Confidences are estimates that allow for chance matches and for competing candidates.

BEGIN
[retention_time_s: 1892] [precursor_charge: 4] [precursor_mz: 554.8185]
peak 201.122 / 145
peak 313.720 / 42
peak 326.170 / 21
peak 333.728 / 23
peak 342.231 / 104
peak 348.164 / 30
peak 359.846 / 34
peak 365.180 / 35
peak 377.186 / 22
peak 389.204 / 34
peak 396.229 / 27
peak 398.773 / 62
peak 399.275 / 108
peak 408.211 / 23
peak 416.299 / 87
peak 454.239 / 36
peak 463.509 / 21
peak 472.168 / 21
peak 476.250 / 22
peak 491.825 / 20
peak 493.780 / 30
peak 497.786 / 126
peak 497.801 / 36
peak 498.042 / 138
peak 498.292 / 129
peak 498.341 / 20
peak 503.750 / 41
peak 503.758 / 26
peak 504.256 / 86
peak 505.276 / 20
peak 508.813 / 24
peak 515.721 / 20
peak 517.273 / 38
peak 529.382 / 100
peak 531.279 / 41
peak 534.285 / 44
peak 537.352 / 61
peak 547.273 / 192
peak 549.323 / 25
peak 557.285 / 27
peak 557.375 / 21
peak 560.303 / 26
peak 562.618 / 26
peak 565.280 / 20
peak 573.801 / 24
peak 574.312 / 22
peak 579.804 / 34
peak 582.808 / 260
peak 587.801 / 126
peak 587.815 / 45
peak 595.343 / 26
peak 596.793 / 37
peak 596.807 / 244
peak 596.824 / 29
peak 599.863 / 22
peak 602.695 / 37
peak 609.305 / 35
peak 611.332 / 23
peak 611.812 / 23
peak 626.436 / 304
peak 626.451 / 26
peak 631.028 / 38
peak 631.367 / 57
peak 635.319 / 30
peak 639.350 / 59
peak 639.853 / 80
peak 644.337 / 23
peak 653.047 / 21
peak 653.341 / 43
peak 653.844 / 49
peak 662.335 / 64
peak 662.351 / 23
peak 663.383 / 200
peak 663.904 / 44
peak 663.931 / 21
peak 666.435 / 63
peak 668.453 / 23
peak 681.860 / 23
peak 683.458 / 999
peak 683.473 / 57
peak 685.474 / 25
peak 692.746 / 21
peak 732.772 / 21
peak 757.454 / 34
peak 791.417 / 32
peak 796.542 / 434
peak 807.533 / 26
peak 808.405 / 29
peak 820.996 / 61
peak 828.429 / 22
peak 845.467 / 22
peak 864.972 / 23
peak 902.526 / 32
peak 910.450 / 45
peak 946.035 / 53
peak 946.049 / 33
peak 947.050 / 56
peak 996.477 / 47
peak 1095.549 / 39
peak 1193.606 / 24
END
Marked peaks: 201.122 (a2); 313.720 (y5^2); 326.170 (b3); 342.231 (y6^2); 398.773 (y7^2); 399.275 (y3-NH3); 416.299 (y3); 476.250 (int PSYK); 491.825 (y9^2); 497.786 (y17^4); 529.382 (y4); 560.303 (b9^2); 565.280 (int SYKW); 599.863 (y11^2); 609.305 (b10-NH3^2); 626.436 (y5); 631.028 (y16^3); 631.367 (y16^3 M+1); 663.383 (y17^3); 663.904 (y12^2); 666.435 (y6-NH3); 683.458 (y6); 796.542 (y7); 820.996 (y14^2); 902.526 (y15^2); 946.049 (y16^2)
Assignment: DIPSYKWKTDSVIGPIRLK
ID confidence: 0.99
Mods: none; Theoretical neutral mass: 2215.2365 Da; Explained intensity: 49%; Cleavages seen: 13 of 18; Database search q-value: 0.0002; Protein: CUB and zona pellucida-like domain-containing protein 1 (Cuzd1, P70412); Neutral mass: 2215.245 Da; Order not shown by the fragments: D1-I2, K6-W7, S11-V12, R17-K19

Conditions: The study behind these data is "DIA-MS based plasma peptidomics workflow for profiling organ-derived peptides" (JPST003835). Sample from Mus musculus. Endogenous peptide extraction from mouse plasma (6 µL equivalent) and organs (400 µg equivalent); timsTOF HT LC-MS with DDA and DIA acquisition; some liver DDA runs compare precursor charge ranges 1-5 and 2-5. The sample: material: pancreas; extract: endogenous peptide extract. Peptides analyzed as is, no protease digest. Acquisition instrument: timsTOF HT.